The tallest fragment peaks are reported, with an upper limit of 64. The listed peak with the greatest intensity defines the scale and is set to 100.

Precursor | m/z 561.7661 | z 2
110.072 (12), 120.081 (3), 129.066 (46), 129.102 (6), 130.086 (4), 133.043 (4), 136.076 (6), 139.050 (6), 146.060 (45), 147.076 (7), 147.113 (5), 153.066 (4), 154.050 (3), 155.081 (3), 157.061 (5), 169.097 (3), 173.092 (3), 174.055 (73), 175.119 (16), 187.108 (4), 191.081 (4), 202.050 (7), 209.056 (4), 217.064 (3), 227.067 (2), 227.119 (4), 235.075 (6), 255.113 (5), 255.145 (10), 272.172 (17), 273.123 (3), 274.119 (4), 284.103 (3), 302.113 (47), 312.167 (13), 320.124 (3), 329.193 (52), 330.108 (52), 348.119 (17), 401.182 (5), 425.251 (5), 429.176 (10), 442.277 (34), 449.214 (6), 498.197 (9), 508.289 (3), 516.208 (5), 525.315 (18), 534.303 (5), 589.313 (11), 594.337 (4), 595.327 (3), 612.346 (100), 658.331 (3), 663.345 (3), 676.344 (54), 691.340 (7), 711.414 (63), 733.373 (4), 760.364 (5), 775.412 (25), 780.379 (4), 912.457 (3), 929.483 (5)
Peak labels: 175.119 is y1; 272.172 is y2; 329.193 is y3; 442.277 is y4; 589.313 is y5; 676.344 is y6; 775.412 is y7; 348.119 is b2; 255.145 is y2-NH3; 312.167 is y3-NH3; 425.251 is y4-NH3; 525.315 is y5-CH4SO; 612.346 is y6-CH4SO; 658.331 is y6-H2O; 711.414 is y7-CH4SO; 929.483 is y8-CH4SO; 330.108 is b2-H2O; 429.176 is b3-H2O; 516.208 is b4-H2O; 320.124 is a2
Interpretation: EW(diox)VSM(ox)LGPR (confidence 90%)
PTMs: dioxidation on W2 and oxidation on M5; Elemental formula: C48H75N13O16S; Calculated mass: 1121.5175 Da; Precursor error: +0.1 ppm; Bonds covered: 7 of 8; Order not shown by the fragments: E1-W2

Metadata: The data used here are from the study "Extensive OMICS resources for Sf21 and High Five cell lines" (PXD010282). Species listed for the study: Spodoptera frugiperda and Trichoplusia ni. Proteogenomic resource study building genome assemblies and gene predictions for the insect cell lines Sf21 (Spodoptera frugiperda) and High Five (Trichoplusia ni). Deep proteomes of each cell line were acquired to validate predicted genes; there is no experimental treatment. Conditions of this sample: strain: Sf21; material: cells; extract: tryptic peptides, high pH reversed-phase prefractionated; method: MaxQuant Andromeda peak list, HCD FTMS. Protein cleavage by trypsin. These are deconvoluted peaks, so an ion of higher charge, the precursor included, can appear at its 1+ m/z.